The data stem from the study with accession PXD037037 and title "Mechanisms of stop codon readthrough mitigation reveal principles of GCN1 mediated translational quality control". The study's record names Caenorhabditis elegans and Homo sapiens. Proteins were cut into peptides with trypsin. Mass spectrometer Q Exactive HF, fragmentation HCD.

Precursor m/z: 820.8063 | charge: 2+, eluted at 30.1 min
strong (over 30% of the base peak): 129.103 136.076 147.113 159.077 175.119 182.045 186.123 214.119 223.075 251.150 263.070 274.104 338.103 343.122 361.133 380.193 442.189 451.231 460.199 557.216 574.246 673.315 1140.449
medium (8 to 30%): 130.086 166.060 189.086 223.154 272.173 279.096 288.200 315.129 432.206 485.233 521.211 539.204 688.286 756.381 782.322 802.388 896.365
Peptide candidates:
- IHEASEDNEDYDM[Oxidation]G - 99%
Modifications: oxidation on M13
Elemental formula: C65H93N17O31S
Precursor error: +2.2 ppm
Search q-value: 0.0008
Source protein: Serine/threonine-protein kinase akt-1 (akt-1, Q17941)
Organism: Caenorhabditis elegans
Observed mass: 1639.598 Da
Order not fixed by the main ion series: I1-H2, S5-N8, E9-D10, M13-G14
Interpreted peaks: 251.150 (b2), 223.075 (y2), 136.076 (immonium Y), 380.193 (b3), 1140.449 (b10), 338.103 (y3), 274.104 (y3-CH4SO), 159.077 (y2-CH4SO), 451.231 (b4), 896.365 (b8), 223.154 (a2)